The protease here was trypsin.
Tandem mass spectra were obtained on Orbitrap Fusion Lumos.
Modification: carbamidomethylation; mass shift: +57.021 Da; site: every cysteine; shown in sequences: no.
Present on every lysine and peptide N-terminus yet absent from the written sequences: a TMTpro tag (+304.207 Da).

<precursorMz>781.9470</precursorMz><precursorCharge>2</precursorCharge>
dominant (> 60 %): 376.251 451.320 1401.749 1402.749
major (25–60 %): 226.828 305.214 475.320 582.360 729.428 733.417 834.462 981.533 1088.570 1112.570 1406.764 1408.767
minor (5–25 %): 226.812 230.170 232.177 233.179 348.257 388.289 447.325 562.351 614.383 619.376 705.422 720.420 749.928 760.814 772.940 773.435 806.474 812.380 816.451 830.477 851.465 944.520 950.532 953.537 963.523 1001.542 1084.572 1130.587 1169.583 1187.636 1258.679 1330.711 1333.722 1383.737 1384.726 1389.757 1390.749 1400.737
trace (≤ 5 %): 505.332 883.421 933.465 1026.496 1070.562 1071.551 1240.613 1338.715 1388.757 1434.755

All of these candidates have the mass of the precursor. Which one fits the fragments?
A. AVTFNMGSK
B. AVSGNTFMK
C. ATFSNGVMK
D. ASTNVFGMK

AVSGNTFMK, choice B.

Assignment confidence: very strong
Peak assignments:
y1 451.320
y2 582.360
y3 729.428
y4 830.477
y5 944.520
y6 1001.542
y7 1088.570
y8 1187.636
b1 376.251
b2 475.320
b3 562.351
b4 619.376
b5 733.417
b6 834.462
b7 981.533
b8 1112.570
y7-H2O 1070.562
y7-NH3 1071.551
b6-H2O 816.451
b7-H2O 963.523
a1 348.257
a2 447.325
a5 705.422
a6 806.474
a7 953.537
a8 1084.572
precursor-H2O^2 772.940
precursor-NH3^2 773.435
whole tag 305.214